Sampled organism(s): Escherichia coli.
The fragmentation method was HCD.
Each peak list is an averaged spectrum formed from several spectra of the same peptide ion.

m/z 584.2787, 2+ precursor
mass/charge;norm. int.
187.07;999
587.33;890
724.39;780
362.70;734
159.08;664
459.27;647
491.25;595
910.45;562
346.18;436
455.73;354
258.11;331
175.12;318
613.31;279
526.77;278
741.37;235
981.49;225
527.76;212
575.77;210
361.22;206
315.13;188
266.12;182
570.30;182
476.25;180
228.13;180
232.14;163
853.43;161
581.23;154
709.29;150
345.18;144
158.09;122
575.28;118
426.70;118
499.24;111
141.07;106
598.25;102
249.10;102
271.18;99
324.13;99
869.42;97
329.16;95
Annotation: [(175.12, "y1 +R"), (232.14, "y2 +G"), (346.18, "y3 +N"), (459.27, "y4 +I"), (587.33, "y5 +Q"), (724.39, "y6 +H"), (362.70, "y6 2+"), (853.43, "y7 +E"), (910.45, "y8 +G"), (455.73, "y8 2+"), (981.49, "y9 +A"), (491.25, "y9 2+"), (526.77, "y10 2+ +A"), (187.07, "b2 +DA"), (258.11, "b3 +A"), (315.13, "b4 +G"), (581.23, "b6 +EH"), (709.29, "b7 +Q"), (158.09, "y1-NH3"), (329.16, "y3-NH3"), (570.30, "y5-NH3"), (159.08, "a2"), (575.28, "prec-H2O 2+"), (575.77, "prec-NH3 2+"), (228.13, "internal IN"), (266.12, "internal HQ"), (324.13, "internal GEH")]
Putative peptide: DAAGEHQINGR
Probability: 0.99
Calculated monoisotopic mass: 1166.5428 Da
Residues whose order the peaks leave open: none